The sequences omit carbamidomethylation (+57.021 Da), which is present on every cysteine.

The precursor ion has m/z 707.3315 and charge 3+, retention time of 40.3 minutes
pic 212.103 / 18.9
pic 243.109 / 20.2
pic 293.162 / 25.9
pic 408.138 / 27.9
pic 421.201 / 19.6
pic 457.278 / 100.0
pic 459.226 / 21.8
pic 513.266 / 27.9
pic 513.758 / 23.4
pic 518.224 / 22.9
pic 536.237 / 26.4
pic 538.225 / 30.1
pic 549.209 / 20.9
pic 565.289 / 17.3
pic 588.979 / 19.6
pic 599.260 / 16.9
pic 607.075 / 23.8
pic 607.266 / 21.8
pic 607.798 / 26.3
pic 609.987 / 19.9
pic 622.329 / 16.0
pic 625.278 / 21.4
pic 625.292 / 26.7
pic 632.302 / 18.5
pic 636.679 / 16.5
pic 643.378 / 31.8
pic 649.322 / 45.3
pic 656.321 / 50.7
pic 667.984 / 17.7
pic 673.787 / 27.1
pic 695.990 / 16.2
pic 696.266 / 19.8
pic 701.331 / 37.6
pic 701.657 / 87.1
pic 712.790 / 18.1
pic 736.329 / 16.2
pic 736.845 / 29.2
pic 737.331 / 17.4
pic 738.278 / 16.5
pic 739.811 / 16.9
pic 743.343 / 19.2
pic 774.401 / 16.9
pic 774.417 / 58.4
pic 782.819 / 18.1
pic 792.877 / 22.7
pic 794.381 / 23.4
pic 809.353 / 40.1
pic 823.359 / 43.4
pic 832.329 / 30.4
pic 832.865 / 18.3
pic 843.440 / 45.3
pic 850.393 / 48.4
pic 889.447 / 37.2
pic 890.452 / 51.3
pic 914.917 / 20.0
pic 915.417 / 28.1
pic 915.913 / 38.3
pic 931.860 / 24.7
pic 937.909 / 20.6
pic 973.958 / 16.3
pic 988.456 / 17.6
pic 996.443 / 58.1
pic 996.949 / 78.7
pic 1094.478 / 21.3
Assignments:
212.103,internal PN
408.138,internal YED
421.201,b(3)
457.278,y(4)
513.758,y(9)²⁺
518.224,b(4)-H2O
536.237,b(4)
538.225,internal PSTHN(deam)
607.266,b(10)-H2O²⁺
607.798,y(11)²⁺
632.302,b(5)-NH3
643.378,y(6)
649.322,b(5)
656.321,y(12)²⁺
673.787,b(11)²⁺
701.331,precursor-H2O³⁺
701.657,precursor-NH3³⁺
736.329,y(13)²⁺
774.417,y(7)
782.819,b(13)²⁺
792.877,y(14)²⁺
809.353,b(6)
823.359,b(14)-H2O²⁺
850.393,y(15)²⁺
889.447,y(8)
914.917,y(16)²⁺
915.417,y(16)²⁺ isotope
915.913,y(16)²⁺ 2nd isotope
937.909,b(16)²⁺
996.443,y(17)²⁺
996.949,y(17)²⁺ isotope
1094.478,b(9)
Peptide matches:
1. KYEDICPSTHN(deam)MSVPNVK (0.99)
Modifications: deamidation on N11
Error: +0.6 ppm
Bonds covered: 14 of 17
Order not fixed by the main ion series: S8-T9, P15-N16, V17-K18

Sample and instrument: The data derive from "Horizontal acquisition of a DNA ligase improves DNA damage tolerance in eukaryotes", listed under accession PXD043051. The biological material was derived from Adineta vaga. Sample conditions: material: whole animal soluble protein extract. For digestion, trypsin was used. The mass spectrometer used for acquisition was timsTOF Pro.